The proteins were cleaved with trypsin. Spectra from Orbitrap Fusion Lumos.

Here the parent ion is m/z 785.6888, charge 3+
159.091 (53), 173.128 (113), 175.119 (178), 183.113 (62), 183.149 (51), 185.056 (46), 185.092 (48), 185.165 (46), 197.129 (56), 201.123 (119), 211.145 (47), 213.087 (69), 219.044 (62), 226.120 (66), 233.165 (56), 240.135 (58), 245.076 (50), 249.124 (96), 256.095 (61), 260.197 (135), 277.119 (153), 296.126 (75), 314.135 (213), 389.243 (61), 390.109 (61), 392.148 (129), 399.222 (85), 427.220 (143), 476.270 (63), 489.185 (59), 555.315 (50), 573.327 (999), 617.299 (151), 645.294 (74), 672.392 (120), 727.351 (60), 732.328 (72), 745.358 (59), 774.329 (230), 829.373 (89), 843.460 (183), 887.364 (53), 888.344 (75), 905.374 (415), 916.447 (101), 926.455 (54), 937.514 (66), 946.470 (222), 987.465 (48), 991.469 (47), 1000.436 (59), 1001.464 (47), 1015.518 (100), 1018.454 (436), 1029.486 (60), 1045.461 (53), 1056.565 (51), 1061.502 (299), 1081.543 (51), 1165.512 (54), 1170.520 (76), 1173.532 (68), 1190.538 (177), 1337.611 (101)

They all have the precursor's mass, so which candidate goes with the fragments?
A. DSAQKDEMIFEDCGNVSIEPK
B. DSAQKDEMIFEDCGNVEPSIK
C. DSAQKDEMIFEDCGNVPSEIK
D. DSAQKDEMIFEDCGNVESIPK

Candidate C. Tally of matched b and y ions: 12 for A, 13 for B, 15 for C and 12 for D.

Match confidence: 0.99
Peak identities: y5 at 573.33 | b9 at 1018.45 | b8 at 905.37 | y10 at 1061.50 | b7 at 774.33 | y9 at 946.47 | internal PSE at 314.14 | y8 at 843.46 | y11 at 1190.54 | internal FE at 277.12 | internal PSEI at 427.22 | y2 at 260.20 | internal FED at 392.15 | y6 at 672.39 | y12 at 1337.61 | internal FE-CO at 249.12 | internal PSE-H2O at 296.13 | b8-NH3 at 888.34 | b6 at 645.29 | y4 at 476.27 | internal DC at 219.04 | b3-H2O at 256.10 | internal DCGN at 390.11 | y3 at 389.24 | b9-H2O at 1000.44 | internal VP at 197.13 | b10 at 1165.51 | b8-H2O at 887.36 | y5-H2O at 555.32 | internal DE at 245.08 | internal PS at 185.09 | b2-H2O at 185.06